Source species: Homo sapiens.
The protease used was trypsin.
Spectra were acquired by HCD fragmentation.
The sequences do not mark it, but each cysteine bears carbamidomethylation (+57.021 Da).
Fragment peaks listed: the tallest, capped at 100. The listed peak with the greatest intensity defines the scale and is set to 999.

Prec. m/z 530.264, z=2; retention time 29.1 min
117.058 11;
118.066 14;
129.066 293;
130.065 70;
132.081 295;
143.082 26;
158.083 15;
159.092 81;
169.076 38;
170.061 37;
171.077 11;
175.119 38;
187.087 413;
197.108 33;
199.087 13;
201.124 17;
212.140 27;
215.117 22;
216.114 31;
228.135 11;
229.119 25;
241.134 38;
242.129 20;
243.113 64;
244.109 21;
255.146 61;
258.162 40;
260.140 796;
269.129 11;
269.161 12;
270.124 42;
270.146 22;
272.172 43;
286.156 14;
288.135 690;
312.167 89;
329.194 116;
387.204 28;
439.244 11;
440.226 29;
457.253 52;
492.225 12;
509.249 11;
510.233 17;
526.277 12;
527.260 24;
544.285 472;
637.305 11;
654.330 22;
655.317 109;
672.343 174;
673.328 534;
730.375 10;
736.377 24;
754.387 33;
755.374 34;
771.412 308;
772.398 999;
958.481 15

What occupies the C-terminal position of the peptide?
R, arginine.

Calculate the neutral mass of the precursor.
1058.513 Da; that is (m/z − 1.00728) times 2.

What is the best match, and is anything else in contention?
TWVQ[Deamidated]SQGPR
Match confidence: 99%

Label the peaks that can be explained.
imm. W: 159.092
y1: 175.119
internal VQ[Deamidated]-28: 201.124
internal VQ[Deamidated]: 229.119
y2-17: 255.146
internal WV-28: 258.162
a2: 260.140
b2-18: 270.124
y2: 272.172
internal WV: 286.156
b2: 288.135
y3-17: 312.167
y3: 329.194
b3: 387.204
y4-18: 439.244
y4-17: 440.226
y4: 457.253
y5-18: 526.277
y5-17: 527.260
y5: 544.285
y6-18: 655.317
y6: 673.328
y7-18: 754.387
y7-17: 755.374
y7: 772.398
y8: 958.481

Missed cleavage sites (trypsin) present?
The peptide contains none.

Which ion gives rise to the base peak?
For m/z 772.398, the assignment is y7: the last 7 residues (VQSQGPR), charge 1+.

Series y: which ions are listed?
y1, y2, y3, y4, y5, y6, y7 and y8.

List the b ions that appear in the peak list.
b2 and b3.